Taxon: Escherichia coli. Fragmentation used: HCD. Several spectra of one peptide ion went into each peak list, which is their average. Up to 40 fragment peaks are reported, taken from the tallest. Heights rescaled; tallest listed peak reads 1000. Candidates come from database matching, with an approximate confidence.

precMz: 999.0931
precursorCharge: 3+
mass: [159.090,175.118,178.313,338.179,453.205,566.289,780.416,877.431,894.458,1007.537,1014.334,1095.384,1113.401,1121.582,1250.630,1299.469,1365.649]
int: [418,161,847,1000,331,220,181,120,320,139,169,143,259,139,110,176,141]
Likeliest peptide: GGPDGGDGGDGGDVWMEADENLNTLIDYR
ID confidence: 90%
Chemical formula: C124H183N35O50S
Calculated mass: 2994.2574 Da
Bond coverage: 13 of 28
Source protein: GTPase ObgE/CgtA (obgE, P42641)
Residues the ladder does not order: G1-D13, M16-A18, T24-L25
Assigned peaks:
159.090,W immonium
175.118,y1
338.179,y2
453.205,y3
566.289,y4
780.416,y6
877.431,y7-NH3
894.458,y7
1007.537,y8
1014.334,b13
1095.384,b14-H2O
1113.401,b14
1121.582,y9
1250.630,y10
1299.469,b15
1365.649,y11